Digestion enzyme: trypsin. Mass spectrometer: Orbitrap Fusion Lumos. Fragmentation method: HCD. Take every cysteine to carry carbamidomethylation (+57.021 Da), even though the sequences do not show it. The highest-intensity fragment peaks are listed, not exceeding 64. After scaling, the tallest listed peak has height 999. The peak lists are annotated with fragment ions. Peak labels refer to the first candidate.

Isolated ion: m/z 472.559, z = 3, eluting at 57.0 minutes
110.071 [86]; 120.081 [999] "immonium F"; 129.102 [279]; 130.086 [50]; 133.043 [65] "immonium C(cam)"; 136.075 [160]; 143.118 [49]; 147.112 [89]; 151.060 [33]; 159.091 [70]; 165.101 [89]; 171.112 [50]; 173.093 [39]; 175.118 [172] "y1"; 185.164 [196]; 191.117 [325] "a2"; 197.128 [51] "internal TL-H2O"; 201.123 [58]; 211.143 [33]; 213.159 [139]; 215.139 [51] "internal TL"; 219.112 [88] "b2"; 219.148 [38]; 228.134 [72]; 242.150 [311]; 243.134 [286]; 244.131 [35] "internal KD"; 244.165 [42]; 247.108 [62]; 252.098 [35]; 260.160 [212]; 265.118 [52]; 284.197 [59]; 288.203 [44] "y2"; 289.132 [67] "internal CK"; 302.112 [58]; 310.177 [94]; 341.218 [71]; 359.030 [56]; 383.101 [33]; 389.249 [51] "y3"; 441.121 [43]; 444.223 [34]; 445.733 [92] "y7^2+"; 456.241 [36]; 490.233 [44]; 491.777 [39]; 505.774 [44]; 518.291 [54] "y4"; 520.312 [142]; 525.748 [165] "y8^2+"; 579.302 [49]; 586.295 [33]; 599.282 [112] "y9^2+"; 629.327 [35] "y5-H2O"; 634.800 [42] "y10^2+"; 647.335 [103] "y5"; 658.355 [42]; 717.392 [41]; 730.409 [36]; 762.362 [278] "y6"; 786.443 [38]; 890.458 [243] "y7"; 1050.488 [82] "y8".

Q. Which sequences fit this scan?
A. FAFCKDEETLR
Conf.: 0.99

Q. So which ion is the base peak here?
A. The ion observed at m/z 120.081 is immonium F. It represents the immonium ion of phenylalanine.

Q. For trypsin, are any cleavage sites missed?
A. 1, after K5.